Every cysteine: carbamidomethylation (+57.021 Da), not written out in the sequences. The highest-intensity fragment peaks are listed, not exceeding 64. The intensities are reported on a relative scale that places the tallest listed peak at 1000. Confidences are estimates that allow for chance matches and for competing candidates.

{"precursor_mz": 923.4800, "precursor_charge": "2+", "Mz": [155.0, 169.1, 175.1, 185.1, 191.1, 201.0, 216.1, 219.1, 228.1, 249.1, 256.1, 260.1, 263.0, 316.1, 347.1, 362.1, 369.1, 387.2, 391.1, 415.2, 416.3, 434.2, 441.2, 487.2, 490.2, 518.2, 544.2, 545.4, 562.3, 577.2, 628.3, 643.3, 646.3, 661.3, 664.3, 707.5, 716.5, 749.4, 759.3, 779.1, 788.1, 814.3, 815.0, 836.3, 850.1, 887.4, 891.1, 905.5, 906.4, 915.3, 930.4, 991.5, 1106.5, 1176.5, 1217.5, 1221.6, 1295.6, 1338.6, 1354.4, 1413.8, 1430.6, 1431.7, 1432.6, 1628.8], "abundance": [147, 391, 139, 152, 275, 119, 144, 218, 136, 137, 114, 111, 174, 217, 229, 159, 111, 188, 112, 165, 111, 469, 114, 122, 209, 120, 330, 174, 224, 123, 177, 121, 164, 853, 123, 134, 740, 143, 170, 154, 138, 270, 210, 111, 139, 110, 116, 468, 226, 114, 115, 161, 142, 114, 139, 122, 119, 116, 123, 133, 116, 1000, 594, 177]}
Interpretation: M(ox)APVPLDDSNR(+10)PASLTK(+8) - 0.99
Modified residues: oxidation on M1, a heavy SILAC label on R11 and a heavy SILAC label on K17
Monoisotopic mass: 1844.9421 Da
Explained intensity: 35%
Protein match: Bcl-2-associated transcription factor 1 (BCLAF1, Q9NYF8)
Taxon: Homo sapiens
Observed mass: 1844.945 Da
Identified fragments:
mz,ion
1431.7,y13
716.5,y13++
1432.6,y13 isotope
191.1,a2
219.1,b2
316.1,b3
387.2,a4
415.2,b4
991.5,y9
155.0,y1
1106.5,y10
850.1,y16++
1413.8,y13-H2O
1221.6,y11
201.0,b2-H2O
256.1,y2
369.1,y3
887.4,y8-NH3

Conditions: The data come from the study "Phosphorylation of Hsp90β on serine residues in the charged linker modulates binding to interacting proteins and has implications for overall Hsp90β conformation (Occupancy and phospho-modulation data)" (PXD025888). The sample comes from Homo sapiens. The peptides were measured on Orbitrap Fusion. Low-resolution MS/MS; allow 0.5 m/z on fragment masses.